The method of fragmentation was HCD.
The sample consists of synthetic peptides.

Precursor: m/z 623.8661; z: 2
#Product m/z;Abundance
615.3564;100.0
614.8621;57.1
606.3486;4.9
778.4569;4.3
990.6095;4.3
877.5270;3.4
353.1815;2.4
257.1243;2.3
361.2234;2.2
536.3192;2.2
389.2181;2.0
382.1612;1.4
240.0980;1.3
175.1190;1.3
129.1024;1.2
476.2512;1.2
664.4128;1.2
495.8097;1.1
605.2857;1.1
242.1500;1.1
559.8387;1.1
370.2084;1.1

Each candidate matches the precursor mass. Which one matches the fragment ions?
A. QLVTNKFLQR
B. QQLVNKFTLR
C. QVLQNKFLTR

QQLVNKFTLR, candidate B.

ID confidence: confident
Peak annotations: 175.1190 y1, 536.3192 y4, 664.4128 y5, 778.4569 y6, 877.5270 y7, 990.6095 y8, 495.8097 y8^2+, 559.8387 y9^2+, 257.1243 b2, 370.2084 b3, 240.0980 b2-17, 353.1815 b3-17, 614.8621 parent-18^2+, 615.3564 parent-17^2+, 242.1500 int QL